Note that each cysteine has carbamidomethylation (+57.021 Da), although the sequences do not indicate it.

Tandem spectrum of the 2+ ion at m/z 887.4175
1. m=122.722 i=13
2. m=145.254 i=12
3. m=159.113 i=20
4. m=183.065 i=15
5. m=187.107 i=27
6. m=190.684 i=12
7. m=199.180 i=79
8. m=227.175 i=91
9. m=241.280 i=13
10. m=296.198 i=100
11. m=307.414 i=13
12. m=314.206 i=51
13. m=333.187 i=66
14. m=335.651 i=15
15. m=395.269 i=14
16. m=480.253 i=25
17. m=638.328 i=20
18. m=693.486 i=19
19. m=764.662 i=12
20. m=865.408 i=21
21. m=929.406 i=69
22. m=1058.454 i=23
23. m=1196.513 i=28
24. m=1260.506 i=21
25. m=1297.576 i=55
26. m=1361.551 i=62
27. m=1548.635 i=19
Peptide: LLSVTSDEGSM(ox)SAFTGR
Confidence: very high
Modified residues: oxidation on M11; Molecular formula: C73H120N20O29S; Calculated mass: 1772.8251 Da; Share of listed intensity explained: 78%; Cleavages seen: 9 of 16; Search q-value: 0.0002; Source protein: Histone acetyltransferase KAT6B (Kat6b, Q8BRB7); Protein positions: 354-370; Precursor neutral mass: 1772.820 Da; Order not shown by the fragments: S6-D7, G9-M11, S12-A13, T15-R17
Explained peaks:
1. m=122.722 i=13 <unknown>
2. m=145.254 i=12 <unknown>
3. m=159.113 i=20 <internal SV-28>
4. m=183.065 i=15 <unknown>
5. m=187.107 i=27 <internal SV>
6. m=190.684 i=12 <unknown>
7. m=199.180 i=79 <a2>
8. m=227.175 i=91 <b2>
9. m=241.280 i=13 <unknown>
10. m=296.198 i=100 <b3-18>
11. m=307.414 i=13 <unknown>
12. m=314.206 i=51 <b3>
13. m=333.187 i=66 <y3>
14. m=335.651 i=15 <unknown>
15. m=395.269 i=14 <b4-18>
16. m=480.253 i=25 <y4>
17. m=638.328 i=20 <y6>
18. m=693.486 i=19 <unknown>
19. m=764.662 i=12 <unknown>
20. m=865.408 i=21 <y9-64>
21. m=929.406 i=69 <y9>
22. m=1058.454 i=23 <y10>
23. m=1196.513 i=28 <y12-64>
24. m=1260.506 i=21 <y12>
25. m=1297.576 i=55 <unknown>
26. m=1361.551 i=62 <y13>
27. m=1548.635 i=19 <unknown>

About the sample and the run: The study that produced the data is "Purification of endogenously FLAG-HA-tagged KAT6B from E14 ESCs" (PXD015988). The material is from Mus musculus. The sample: strain: E14 embryonic stem cells; material: nuclear extract; genotype: endogenous N-terminal FLAG-HA-tagged Kat6b; treatment: FLAG affinity purification, bait KAT6B; extract: anti-FLAG pull-down eluate, in-gel trypsin digest. Digestion of the proteins employed trypsin. Run on Orbitrap Fusion Lumos, fragmented with HCD.